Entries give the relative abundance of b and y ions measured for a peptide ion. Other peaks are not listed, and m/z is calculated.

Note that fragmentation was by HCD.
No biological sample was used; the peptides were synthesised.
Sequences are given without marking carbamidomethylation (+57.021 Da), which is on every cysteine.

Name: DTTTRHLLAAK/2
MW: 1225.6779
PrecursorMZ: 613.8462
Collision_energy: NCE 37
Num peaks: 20
147.113 69 y1
217.082 10 b2
218.150 59 y2
289.187 53 y3
356.672 55 b6^2
402.271 16 y4
413.214 86 b7^2
469.756 50 b8^2
505.275 40 b9^2
515.355 4 y5
540.793 5 b10^2
556.333 14 y10^2
575.278 32 b5
652.414 6 y6
712.337 100 b6
825.421 44 b7
909.563 7 y8
938.505 34 b8
1009.543 36 b9
1080.580 18 b10

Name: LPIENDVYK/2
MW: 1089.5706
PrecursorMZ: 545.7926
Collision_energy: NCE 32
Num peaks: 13
147.113 10 y1
211.144 18 b2
310.176 12 y2
324.228 2 b3
409.245 6 y3
440.724 1 y7^2
489.251 100 y8^2
524.271 3 y4
638.314 9 y5
682.341 4 b6
767.357 48 y6
880.441 46 y7
977.494 22 y8

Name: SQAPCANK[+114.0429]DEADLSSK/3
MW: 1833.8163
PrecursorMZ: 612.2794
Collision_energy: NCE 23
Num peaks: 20
216.098 39 b2
287.135 23 b3
321.177 1 y3
434.261 2 y4
486.222 2 b8^2
543.735 2 b9^2
544.218 1 b5
549.288 2 y5
553.770 2 y9^2
608.257 1 b10^2
610.791 3 y10^2
615.255 1 b6
620.325 4 y6
646.310 3 y11^2
726.325 3 y12^2
749.368 3 y7
774.852 99 y13^2
801.347 3 b14^2
810.370 100 y14^2
864.395 5 y8

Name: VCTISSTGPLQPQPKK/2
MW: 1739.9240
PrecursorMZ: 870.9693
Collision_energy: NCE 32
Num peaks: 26
147.113 4 y1
260.106 51 b2
275.208 5 y2
361.154 51 b3
372.261 66 y3
474.238 4 b4
496.798 2 y9^2
500.319 2 y4
561.270 3 b5
597.372 100 y5
634.354 6 y12^2
648.302 1 b6
690.896 3 y13^2
725.430 4 y6
741.420 5 y14^2
821.435 6 y15^2
838.515 2 y7
935.567 29 y8
992.589 49 y9
1016.508 1 b10
1093.636 32 y10
1144.567 2 b11
1180.668 37 y11
1267.700 79 y12
1380.785 18 y13
1481.832 21 y14

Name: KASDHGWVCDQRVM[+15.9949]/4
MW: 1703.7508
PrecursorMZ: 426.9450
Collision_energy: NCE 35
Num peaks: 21
166.053 100 y1
200.139 4 b2
265.122 37 y2
270.132 18 b5^2
287.171 2 b3
298.643 18 b6^2
391.683 89 b7^2
402.198 13 b4
421.223 64 y3
441.217 54 b8^2
480.886 10 b12^3
521.232 5 b9^2
539.257 11 b5
549.281 37 y4
578.746 8 b10^2
596.279 29 b6
642.775 3 b11^2
664.308 22 y5
782.358 18 b7
824.339 2 y6
881.426 6 b8

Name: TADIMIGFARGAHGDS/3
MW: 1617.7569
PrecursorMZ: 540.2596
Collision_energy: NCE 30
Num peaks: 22
106.050 8 y1
173.092 72 b2
221.077 2 y2
278.098 1 y3
288.119 67 b3
401.203 8 b4
415.157 17 y4
459.215 4 y9^2
487.726 35 y10^2
532.244 3 b5
543.216 3 y6
544.268 59 y11^2
609.788 100 y12^2
666.330 35 y13^2
699.317 5 y7
723.843 99 y14^2
759.362 17 y15^2
770.354 11 y8
917.422 8 y9
974.444 62 y10
1087.528 23 y11
1218.568 10 y12

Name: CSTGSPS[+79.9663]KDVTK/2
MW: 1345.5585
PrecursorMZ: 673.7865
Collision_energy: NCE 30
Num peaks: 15
147.113 72 y1
248.070 68 b2
248.160 100 y2
347.229 46 y3
349.118 31 b3
462.256 30 y4
493.171 29 b5
550.255 44 y10^2
590.351 19 y5
593.771 19 y11^2
854.402 41 y7
941.434 17 y8
998.455 28 y9
1000.344 27 b9
1099.503 50 y10

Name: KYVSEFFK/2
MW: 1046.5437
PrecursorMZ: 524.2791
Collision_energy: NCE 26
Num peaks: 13
147.113 13 y1
292.166 9 b2
294.181 7 y2
391.234 4 b3
441.250 9 y3
460.232 2 y7^2
570.292 3 y4
607.309 5 b5
657.324 26 y5
754.377 8 b6
756.393 67 y6
901.445 13 b7
919.456 100 y7

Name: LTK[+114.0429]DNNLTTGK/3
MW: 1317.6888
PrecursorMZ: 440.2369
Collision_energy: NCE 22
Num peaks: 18
147.113 4 y1
204.134 8 y2
215.139 9 b2
260.160 2 y5^2
305.182 15 y3
343.677 2 b5^2
400.698 16 b6^2
406.230 100 y4
457.241 5 b7^2
507.764 2 b8^2
519.314 21 y5
552.786 20 y9^2
572.304 5 b4
603.310 19 y10^2
633.357 5 y6
686.347 5 b5
800.390 29 b6
862.427 2 y8

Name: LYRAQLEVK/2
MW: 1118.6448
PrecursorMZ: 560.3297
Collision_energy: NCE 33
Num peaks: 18
147.113 48 y1
246.181 39 y2
277.155 2 b2
316.679 4 b5^2
373.221 4 b6^2
375.224 3 y3
433.256 3 b3
437.743 9 b7^2
487.277 2 b8^2
488.308 1 y4
503.788 2 y8^2
504.293 3 b4
616.366 1 y5
632.352 15 b5
687.404 2 y6
745.436 20 b6
874.478 100 b7
973.547 21 b8

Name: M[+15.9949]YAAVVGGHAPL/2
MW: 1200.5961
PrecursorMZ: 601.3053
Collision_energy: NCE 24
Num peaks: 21
229.155 83 y2
300.192 13 y3
311.106 84 b2
382.143 100 b3
437.251 4 y4
451.713 8 b9^2
453.180 54 b4
487.232 24 b10^2
494.272 9 y5
535.758 3 b11^2
551.294 62 y6
552.249 42 b5
650.362 73 y7
651.317 21 b6
708.339 3 b7
749.430 40 y8
820.468 58 y9
891.505 48 y10
902.419 6 b9
973.456 29 b10
1054.568 5 y11

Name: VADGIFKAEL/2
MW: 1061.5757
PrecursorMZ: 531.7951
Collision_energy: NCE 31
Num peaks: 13
132.102 32 y1
171.113 100 b2
286.140 68 b3
343.161 17 b4
456.245 9 b5
460.277 55 y4
607.345 86 y5
720.429 9 y6
777.451 36 y7
802.446 9 b8
892.477 75 y8
931.488 17 b9
963.515 54 y9

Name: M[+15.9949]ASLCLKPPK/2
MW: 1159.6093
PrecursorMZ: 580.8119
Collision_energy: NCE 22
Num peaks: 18
147.113 9 y1
219.080 32 b2
244.166 11 y2
306.112 6 b3
341.218 100 y3
419.196 5 b4
469.313 13 y4
471.776 10 y8^2
507.759 4 b9^2
579.227 8 b5
582.397 7 y5
692.311 19 b6
742.428 21 y6
820.406 46 b7
855.512 16 y7
917.458 6 b8
942.544 31 y8
1014.511 5 b9

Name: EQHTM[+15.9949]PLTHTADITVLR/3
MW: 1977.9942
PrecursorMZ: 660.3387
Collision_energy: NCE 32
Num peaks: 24
175.119 37 y1
258.108 9 b2
387.271 5 y3
395.167 19 b3
488.319 22 y4
513.291 26 y9^2
563.814 12 y10^2
601.403 49 y5
632.293 7 b11^2
643.250 11 b5
668.883 49 y12^2
689.806 7 b12^2
716.430 44 y6
742.401 14 y13^2
746.348 16 b13^2
787.467 78 y7
792.924 20 y14^2
853.387 5 b7
861.454 29 y15^2
888.515 100 y8
954.435 6 b8
1025.574 26 y9
1126.621 16 y10
1336.758 15 y12